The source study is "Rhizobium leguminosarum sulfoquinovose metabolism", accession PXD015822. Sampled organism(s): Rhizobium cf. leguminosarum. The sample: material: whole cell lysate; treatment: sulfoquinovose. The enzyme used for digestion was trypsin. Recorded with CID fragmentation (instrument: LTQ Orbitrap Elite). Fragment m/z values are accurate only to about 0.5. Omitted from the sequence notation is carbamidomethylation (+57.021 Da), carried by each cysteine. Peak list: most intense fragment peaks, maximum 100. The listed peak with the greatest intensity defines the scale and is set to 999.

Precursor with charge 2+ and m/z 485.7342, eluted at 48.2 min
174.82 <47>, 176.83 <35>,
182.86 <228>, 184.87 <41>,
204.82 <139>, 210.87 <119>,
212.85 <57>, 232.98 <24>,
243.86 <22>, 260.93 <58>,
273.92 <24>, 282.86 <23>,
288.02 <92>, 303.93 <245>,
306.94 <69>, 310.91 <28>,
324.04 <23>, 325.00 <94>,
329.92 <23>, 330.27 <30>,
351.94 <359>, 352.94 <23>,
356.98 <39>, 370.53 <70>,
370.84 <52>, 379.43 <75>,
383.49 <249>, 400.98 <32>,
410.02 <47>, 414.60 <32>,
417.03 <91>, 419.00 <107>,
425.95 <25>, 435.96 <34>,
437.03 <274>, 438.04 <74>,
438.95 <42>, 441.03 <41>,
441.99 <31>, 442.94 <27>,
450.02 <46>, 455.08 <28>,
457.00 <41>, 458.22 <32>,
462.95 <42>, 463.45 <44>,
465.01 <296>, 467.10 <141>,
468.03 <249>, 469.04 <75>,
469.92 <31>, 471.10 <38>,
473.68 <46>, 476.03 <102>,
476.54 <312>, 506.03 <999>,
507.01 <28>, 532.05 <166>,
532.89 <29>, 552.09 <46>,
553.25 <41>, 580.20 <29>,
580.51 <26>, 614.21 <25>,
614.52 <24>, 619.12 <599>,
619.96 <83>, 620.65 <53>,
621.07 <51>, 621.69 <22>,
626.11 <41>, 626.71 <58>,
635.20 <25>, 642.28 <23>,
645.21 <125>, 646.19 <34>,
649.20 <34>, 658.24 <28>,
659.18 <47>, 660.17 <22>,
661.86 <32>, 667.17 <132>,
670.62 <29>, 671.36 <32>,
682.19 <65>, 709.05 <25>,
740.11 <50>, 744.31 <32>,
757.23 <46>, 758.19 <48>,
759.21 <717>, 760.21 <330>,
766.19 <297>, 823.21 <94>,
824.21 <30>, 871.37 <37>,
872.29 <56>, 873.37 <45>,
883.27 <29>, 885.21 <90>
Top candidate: FGFISDER
Reliability: high
Calculated mass: 969.4556 Da
Precursor mass error: -1.8 ppm
Bonds covered: 6 of 7
Measured neutral mass: 969.454 Da
Residues whose order the peaks leave open: E7-R8
Fragment matches:
303.93,y2+
419.00,y3+
506.03,y4+
619.12,y5+
766.19,y6+
383.49,y6++
823.21,y7+
204.82,b2+
351.94,b3+
465.01,b4+
552.09,b5+
667.17,b6+
400.98,y3-H2O+
649.20,b6-H2O+
324.04,a3+
437.03,a4+
476.54,precursor-H2O++
352.94,b3+ isotope
507.01,y4+ isotope
619.96,y5+ isotope
824.21,y7+ isotope